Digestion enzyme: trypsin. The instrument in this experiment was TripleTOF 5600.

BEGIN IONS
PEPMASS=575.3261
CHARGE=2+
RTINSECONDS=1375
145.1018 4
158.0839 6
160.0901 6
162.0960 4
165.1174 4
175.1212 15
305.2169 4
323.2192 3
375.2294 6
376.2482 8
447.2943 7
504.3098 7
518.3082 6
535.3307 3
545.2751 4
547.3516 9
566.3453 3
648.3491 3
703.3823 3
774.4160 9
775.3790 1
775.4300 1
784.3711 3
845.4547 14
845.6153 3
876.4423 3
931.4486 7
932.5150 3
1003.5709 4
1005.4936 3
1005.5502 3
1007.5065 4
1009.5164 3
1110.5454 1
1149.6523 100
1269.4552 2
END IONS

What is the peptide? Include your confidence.
[iTRAQ8plex]-AAAQETVR (0.85)

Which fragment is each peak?
- 175.1212: y1
- 375.2294: y3
- 703.3823: y6
- 774.4160: y7
- 376.2482: b1
- 447.2943: b2
- 775.4300: b5
- 305.2169: cleaved tag

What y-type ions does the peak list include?
y1, y3, y6 and y7.

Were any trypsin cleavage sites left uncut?
There are none.

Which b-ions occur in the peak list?
b1, b2 and b5.

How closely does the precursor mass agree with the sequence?
We calculate m/z 575.3301, so the error is -6.9 ppm.